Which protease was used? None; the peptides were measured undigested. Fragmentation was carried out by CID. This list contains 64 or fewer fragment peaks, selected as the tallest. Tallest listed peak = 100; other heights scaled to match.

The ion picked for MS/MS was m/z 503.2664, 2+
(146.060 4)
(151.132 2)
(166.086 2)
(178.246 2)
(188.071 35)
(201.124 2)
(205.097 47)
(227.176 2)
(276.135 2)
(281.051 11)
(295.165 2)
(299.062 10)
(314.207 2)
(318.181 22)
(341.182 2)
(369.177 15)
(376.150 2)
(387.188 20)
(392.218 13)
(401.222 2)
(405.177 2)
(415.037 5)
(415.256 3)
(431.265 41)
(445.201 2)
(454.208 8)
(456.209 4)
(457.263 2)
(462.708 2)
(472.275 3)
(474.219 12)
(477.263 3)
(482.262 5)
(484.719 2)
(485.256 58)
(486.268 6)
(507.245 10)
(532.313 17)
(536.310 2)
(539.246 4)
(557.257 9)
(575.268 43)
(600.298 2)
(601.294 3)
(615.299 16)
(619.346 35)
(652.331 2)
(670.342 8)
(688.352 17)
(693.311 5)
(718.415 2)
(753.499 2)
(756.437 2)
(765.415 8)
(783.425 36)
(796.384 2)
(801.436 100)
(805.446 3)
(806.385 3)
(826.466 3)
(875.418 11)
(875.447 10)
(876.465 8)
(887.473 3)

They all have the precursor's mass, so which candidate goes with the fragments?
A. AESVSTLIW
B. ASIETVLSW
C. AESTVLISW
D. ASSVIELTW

Answer: A
Ion matches (b and y): 12 for A, 2 for B, 4 for C and 2 for D.

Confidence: almost certain, 99%
Peak identities:
y1	205.097
internal LI	227.176
y2	318.181
b4-H2O	369.177
b4	387.188
internal STLI	415.256
y3	431.265
b5-H2O	456.209
b5	474.219
y4	532.313
b6-H2O	557.257
b6	575.268
y5	619.346
b7-H2O	670.342
b7	688.352
y6	718.415
b8-H2O	783.425
b8	801.436
y7	805.446